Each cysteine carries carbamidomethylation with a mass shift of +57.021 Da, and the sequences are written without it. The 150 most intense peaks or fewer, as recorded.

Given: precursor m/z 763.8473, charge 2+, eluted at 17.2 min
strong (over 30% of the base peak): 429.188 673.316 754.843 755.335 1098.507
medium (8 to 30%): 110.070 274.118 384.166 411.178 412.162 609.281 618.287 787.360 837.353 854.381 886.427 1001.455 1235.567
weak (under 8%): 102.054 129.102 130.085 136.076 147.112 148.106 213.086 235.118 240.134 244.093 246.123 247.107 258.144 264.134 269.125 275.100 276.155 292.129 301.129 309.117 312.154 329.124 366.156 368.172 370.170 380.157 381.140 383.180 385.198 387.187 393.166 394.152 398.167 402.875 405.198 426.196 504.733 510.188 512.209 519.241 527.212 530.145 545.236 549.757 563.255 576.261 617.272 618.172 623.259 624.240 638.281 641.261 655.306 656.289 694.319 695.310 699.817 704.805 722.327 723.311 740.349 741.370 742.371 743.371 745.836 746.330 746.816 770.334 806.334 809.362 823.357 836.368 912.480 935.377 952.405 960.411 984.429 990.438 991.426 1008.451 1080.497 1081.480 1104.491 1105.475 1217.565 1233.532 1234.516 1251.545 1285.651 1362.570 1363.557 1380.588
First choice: QYHPDVNPGNEEK
Chance of being right: 99%
Next best: none found
Formula: C65H95N19O24
Theoretical neutral mass: 1525.6797 Da
Share of listed intensity explained: 85%
Backbone bonds with an ion: 12 of 12
From protein: Thioredoxin domain-containing protein (TGME49_204480, S8F2N8)
Protein positions: 150-162
Measured neutral mass: 1525.680 Da
Peak identities: 102.05 (imm(E)), 110.07 (imm(H)), 129.10 (y1-H2O), 130.09 (y1-NH3), 136.08 (imm(Y)), 147.11 (y1), 213.09 (int PD), 235.12 (int HP), 244.09 (int NE), 258.14 (y2-H2O), 264.13 (a2), 269.13 (int NPG), 274.12 (b2-H2O), 275.10 (b2-NH3), 276.16 (y2), 292.13 (b2), 301.13 (int YH), 312.15 (int PDV), 387.19 (y3-H2O), 398.17 (int PGNE), 405.20 (y3), 411.18 (b3-H2O), 412.16 (b3-NH3), 426.20 (int PDVN), 429.19 (b3), 504.73 (b9^2), 519.24 (y4), 527.21 (int PGNEE), 549.76 (y10^2), 576.26 (y5), 609.28 (y11-H2O^2), 617.27 (b11-H2O^2), 618.29 (y11^2), 623.26 (b5-H2O), 624.24 (b5-NH3), 655.31 (y6-H2O), 656.29 (y6-NH3), 673.32 (y6), 699.82 (y12^2), 722.33 (b6-H2O), 723.31 (b6-NH3), 754.84 (p-H2O^2), 755.34 (p-NH3^2), 770.33 (y7-NH3), 787.36 (y7), 836.37 (b7-H2O), 837.35 (b7-NH3), 854.38 (b7), 886.43 (y8), 984.43 (y9-NH3), 990.44 (b9-H2O), 991.43 (b9-NH3), 1001.46 (y9), 1008.45 (b9), 1080.50 (y10-H2O), 1081.48 (y10-NH3), 1098.51 (y10), 1104.49 (b10-H2O), 1105.48 (b10-NH3), 1217.57 (y11-H2O), 1233.53 (b11-H2O), 1234.52 (b11-NH3), 1235.57 (y11), 1251.55 (b11), 1362.57 (b12-H2O), 1380.59 (b12)

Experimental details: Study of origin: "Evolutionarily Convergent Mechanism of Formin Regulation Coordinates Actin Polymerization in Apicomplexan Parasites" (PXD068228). Sampled organism(s): Toxoplasma gondii ME49. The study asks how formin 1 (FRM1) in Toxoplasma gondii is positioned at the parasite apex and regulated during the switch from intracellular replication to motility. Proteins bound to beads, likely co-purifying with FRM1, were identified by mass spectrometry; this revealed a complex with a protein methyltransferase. The sample: strain: ME49; extract: in-gel tryptic digest. Protein digestion was performed with trypsin. Mass spectrometer used: Orbitrap Eclipse.